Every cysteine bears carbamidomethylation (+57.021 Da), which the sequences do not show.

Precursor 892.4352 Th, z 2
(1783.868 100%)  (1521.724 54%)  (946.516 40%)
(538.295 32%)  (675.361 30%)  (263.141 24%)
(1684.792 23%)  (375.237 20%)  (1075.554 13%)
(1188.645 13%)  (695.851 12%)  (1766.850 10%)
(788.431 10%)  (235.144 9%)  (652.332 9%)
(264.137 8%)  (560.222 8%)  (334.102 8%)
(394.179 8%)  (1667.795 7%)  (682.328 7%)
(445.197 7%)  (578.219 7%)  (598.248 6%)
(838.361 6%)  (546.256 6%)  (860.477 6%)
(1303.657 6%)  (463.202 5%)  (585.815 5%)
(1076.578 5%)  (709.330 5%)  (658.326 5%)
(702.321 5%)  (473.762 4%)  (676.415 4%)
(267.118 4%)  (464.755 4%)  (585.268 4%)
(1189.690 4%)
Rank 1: VYMSDLESALHYSLR [confident, 99%]
Molecular formula: C79H122N20O25S
Mass error: -2.9 ppm
Explained intensity: 83%
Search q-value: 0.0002
Observed mass: 1782.856 Da
Peak identities: 235.144 [a2], 263.141 [b2], 375.237 [y3], 394.179 [b3], 463.202 [b4-18], 464.755 [y8-18^2], 473.762 [y8^2], 538.295 [y4], 578.219 [b5-18], 585.815 [y10-18^2], 652.332 [y11^2], 658.326 [y5-17], 675.361 [y5], 695.851 [y12^2], 709.330 [b6], 788.431 [y6], 838.361 [b7], 946.516 [y8], 1075.554 [y9], 1188.645 [y10], 1303.657 [y11], 1521.724 [y13], 1667.795 [y14-17], 1684.792 [y14], 1783.868 [p]

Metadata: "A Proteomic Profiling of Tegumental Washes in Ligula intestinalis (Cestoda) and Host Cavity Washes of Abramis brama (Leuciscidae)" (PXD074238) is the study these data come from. Sample conditions: extract: PBS wash with protease inhibitors. Digestion of the proteins employed trypsin. For these measurements the instrument was timsTOF Pro.